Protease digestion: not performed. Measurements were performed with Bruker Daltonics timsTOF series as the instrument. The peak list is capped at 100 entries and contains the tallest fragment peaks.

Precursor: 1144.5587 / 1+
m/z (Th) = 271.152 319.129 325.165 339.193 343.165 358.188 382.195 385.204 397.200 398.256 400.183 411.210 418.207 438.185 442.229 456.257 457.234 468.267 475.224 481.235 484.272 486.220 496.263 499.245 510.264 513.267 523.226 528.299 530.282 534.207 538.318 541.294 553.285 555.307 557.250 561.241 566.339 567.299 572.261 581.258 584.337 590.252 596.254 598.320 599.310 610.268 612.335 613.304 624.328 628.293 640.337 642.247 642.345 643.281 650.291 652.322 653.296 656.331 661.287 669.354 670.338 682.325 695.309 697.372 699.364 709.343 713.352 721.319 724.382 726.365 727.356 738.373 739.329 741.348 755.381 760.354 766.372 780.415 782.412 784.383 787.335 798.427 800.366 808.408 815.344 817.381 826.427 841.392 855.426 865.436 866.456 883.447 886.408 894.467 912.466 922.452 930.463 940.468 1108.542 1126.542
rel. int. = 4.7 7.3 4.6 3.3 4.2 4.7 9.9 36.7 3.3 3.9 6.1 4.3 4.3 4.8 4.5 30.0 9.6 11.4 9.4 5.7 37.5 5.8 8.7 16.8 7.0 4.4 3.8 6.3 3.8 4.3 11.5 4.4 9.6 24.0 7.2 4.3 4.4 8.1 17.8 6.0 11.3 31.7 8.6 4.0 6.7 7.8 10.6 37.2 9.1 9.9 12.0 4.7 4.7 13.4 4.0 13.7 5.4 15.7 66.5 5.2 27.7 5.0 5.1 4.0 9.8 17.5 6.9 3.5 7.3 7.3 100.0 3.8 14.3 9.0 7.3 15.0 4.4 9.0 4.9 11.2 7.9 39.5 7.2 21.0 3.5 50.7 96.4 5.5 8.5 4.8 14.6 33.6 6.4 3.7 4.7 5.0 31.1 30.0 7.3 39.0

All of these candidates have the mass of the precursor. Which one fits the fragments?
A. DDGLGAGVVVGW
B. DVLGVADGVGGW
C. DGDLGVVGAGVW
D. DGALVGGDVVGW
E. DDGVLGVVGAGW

B, namely DVLGVADGVGGW.

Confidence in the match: confident
Peak identities: 385.204 [b4], 418.207 [y4], 475.224 [y5], 484.272 [b5], 555.307 [b6], 590.252 [y6], 642.345 [a7], 643.281 [y7-H2O], 652.322 [b7-H2O], 661.287 [y7], 670.338 [b7], 699.364 [a8], 709.343 [b8-H2O], 727.356 [b8], 760.354 [y8], 798.427 [a9], 808.408 [b9-H2O], 817.381 [y9], 826.427 [b9], 865.436 [b10-H2O], 883.447 [b10], 912.466 [y10-H2O], 922.452 [b11-H2O], 930.463 [y10], 940.468 [b11], 1126.542 [precursor-H2O]